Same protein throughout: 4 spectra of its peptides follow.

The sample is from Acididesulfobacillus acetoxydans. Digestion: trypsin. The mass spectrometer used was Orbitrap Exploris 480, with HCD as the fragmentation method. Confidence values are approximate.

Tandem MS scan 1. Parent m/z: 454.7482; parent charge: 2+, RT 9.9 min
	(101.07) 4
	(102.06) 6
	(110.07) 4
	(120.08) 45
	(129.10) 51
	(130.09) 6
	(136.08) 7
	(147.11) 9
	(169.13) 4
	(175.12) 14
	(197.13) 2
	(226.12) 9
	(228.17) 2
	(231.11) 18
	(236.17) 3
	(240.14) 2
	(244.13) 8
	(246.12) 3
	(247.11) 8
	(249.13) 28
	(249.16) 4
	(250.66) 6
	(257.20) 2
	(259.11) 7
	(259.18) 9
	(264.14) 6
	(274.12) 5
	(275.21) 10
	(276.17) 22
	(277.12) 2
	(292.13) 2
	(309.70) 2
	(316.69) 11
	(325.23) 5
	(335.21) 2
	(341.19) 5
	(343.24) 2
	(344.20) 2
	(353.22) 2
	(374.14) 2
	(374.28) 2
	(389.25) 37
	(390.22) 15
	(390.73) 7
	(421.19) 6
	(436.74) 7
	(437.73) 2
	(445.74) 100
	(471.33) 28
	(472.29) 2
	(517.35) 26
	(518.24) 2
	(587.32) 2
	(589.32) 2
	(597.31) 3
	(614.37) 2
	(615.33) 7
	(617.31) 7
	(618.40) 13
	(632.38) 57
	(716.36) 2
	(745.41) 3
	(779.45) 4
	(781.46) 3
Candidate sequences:
  EFDKLTR	99%
Interpreted peaks: {"445.74": "precursor-H2O++", "632.38": "y5", "120.08": "imm(F)", "389.25": "y3", "249.13": "a2", "517.35": "y4", "276.17": "y2", "390.22": "y6++", "175.12": "y1", "316.69": "y5++", "259.18": "y4++", "244.13": "DK internal", "259.11": "b2-H2O", "250.66": "y4-NH3++", "102.06": "a1", "325.23": "KLT-H2O internal", "779.45": "y6", "374.14": "b3-H2O", "277.12": "b2", "614.37": "y5-H2O", "343.24": "KLT internal", "716.36": "b6-H2O"}
Another precursor seems to contribute: QYFPVKK/2 at m/z 455.26, with y1 147.11, y2 275.21, b2 292.13, y3 374.28, y4 471.33, y5 618.40, y6 781.46

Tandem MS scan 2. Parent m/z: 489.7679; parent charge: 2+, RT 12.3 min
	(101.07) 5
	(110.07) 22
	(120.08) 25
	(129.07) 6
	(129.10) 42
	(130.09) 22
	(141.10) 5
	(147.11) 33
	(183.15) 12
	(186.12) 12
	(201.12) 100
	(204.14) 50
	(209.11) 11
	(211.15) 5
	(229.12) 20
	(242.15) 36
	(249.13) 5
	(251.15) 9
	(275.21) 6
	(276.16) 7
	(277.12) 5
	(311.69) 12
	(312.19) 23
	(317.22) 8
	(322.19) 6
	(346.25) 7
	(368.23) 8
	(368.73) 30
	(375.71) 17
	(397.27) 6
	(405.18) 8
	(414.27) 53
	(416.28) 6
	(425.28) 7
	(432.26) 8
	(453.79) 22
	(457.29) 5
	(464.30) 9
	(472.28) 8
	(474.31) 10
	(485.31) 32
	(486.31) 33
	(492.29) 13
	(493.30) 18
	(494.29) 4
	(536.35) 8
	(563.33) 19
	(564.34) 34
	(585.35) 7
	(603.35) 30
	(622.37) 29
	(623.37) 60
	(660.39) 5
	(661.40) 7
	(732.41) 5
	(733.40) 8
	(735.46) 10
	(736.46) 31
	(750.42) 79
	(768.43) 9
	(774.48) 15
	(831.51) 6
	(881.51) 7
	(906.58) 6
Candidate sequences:
  DLFEQAKK	99%
Interpreted peaks: {"201.12": "a2", "750.42": "y6", "129.10": "y1-H2O", "147.11": "y1", "603.35": "y5", "120.08": "imm(F)", "130.09": "y1-NH3", "229.12": "b2", "375.71": "y6++", "474.31": "y4", "432.26": "y7++", "405.18": "FEQ internal", "733.40": "y6-NH3", "346.25": "y3", "275.21": "y2", "732.41": "y6-H2O", "101.07": "imm(Q)"}
Another precursor seems to contribute: AGIIHAPIGK/2 at m/z 488.80, with b2 129.07, y2 204.14, b3 242.15, y3 317.22, y4 414.27, y5 485.31, b5 492.29, b6 563.33, y6 622.37, y7 735.46

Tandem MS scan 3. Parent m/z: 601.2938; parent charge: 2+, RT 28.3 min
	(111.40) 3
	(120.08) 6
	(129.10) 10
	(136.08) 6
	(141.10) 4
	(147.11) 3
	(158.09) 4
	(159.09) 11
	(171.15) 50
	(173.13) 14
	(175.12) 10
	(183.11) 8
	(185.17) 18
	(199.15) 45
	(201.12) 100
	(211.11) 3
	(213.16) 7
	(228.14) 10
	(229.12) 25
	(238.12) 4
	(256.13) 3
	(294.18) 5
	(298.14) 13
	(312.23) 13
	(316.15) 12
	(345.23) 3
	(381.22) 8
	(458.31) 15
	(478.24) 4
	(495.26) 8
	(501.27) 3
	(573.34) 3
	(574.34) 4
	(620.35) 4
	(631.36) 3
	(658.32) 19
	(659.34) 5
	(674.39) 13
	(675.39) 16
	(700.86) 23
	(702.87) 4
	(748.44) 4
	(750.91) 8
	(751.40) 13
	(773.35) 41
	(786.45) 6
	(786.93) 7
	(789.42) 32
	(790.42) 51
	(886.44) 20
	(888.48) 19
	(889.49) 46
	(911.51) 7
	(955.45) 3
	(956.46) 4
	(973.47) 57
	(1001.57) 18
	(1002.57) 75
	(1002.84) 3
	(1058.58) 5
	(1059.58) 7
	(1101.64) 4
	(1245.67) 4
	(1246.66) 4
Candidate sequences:
  DLSLDYNSFK	99%
Interpreted peaks: {"201.12": "a2", "973.47": "y8", "773.35": "y6", "229.12": "b2", "886.44": "y7", "658.32": "y5", "298.14": "b3-H2O", "316.15": "b3", "129.10": "y1-H2O", "495.26": "y4", "381.22": "y3", "120.08": "imm(F)", "136.08": "imm(Y)", "294.18": "y2", "147.11": "y1", "211.11": "b2-H2O", "955.45": "y8-H2O"}
Another precursor seems to contribute: VVLVDTDIGLR/2 at m/z 600.36, with y1 175.12, b2 199.15, b3 312.23, y3 345.23, y4 458.31, y5 573.34, y6 674.39, y7 789.42, y8 888.48, y9 1001.57

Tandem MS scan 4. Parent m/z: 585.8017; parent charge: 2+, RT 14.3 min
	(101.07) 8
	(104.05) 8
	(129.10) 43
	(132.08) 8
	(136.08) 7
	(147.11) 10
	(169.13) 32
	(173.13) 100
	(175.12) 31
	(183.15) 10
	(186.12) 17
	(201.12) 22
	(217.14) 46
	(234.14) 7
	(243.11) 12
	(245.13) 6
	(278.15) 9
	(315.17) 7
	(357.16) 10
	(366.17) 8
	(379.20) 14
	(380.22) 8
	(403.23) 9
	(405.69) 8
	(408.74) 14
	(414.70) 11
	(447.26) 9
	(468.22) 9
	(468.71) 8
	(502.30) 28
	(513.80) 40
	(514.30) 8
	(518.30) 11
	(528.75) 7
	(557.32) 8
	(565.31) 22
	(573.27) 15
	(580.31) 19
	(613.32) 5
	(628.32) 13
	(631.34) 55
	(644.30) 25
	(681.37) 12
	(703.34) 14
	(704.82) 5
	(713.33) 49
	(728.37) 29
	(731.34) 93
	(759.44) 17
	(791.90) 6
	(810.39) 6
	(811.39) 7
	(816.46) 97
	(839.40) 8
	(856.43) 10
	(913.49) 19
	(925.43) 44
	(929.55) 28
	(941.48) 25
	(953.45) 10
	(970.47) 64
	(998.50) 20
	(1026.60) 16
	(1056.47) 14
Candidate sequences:
  TVNQYSVTMK	99%
Interpreted peaks: {"173.13": "a2", "970.47": "y8", "129.10": "y1-H2O", "728.37": "y6", "565.31": "y5", "201.12": "b2", "379.20": "y3", "856.43": "y7", "147.11": "y1", "953.45": "y8-NH3", "278.15": "y2", "839.40": "y7-NH3", "104.05": "imm(M)", "101.07": "imm(Q)", "136.08": "imm(Y)", "315.17": "b3"}
Another precursor seems to contribute: ARESEASPLGKEVLDR/3 at m/z 586.31, with y1 175.12, y3 403.23, y4 502.30, b5 573.27, y5 631.34, b6 644.30, b7 731.34, y6 759.44, y7 816.46, y8 929.55, b9 941.48, b10 998.50, y9 1026.60

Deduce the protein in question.
ATP-dependent zinc metalloprotease FtsH (ftsH, A0A8S0W6J9).

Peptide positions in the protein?
DLSLDYNSFK (31-40), TVNQYSVTMK (58-67), DLFEQAKK (240-247), EFDKLTR (646-652).

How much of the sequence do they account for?
They cover 5% of the protein, 35 of its 658 residues.